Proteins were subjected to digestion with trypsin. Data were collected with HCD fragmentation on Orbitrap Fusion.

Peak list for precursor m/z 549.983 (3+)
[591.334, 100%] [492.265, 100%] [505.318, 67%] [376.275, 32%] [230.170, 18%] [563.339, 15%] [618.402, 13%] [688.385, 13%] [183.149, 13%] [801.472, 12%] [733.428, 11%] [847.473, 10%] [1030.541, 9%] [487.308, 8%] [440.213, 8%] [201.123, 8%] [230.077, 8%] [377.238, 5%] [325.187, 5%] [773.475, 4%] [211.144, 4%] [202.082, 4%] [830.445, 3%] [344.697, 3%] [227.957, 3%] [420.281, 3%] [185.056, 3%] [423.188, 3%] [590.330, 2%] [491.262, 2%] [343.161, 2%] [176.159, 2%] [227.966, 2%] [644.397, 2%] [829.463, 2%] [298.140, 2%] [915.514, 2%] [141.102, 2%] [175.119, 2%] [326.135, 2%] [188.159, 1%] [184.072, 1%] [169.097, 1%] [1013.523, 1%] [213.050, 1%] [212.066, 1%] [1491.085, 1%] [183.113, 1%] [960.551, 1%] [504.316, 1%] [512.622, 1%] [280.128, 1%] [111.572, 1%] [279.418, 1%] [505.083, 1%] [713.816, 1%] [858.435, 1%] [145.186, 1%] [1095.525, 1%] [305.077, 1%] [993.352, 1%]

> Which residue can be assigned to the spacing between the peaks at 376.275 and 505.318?
The peaks are 129.043 apart, matching glutamate (E) with residue mass 129.043.

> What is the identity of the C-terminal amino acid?
K, that is, lysine.

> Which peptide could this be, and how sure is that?
1) [TMT6plex]-FDVPINDIEK[TMT6plex], 0.99

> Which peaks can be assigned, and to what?
183.149 [int(PI-CO)], 202.082 [int(ND-CO)], 211.144 [int(PI)], 230.077 [int(ND)], 230.170 [intact tag], 325.187 [int(PIN)], 343.161 [int(IND)], 376.275 [y1], 377.238 [b1], 440.213 [int(PIND)], 487.308 [y2-H2O], 492.265 [b2], 505.318 [y2], 563.339 [a3], 591.334 [b3], 618.402 [y3], 688.385 [b4], 733.428 [y4], 773.475 [a5], 801.472 [b5], 829.463 [y5-H2O], 830.445 [y5-NH3], 847.473 [y5], 915.514 [b6], 960.551 [y6], 1013.523 [b7-NH3], 1030.541 [b7]

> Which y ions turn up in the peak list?
y1, y2, y3, y4, y5 and y6.

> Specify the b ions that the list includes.
b1, b2, b3, b4, b5, b6 and b7.

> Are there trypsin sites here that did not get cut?
No missed sites.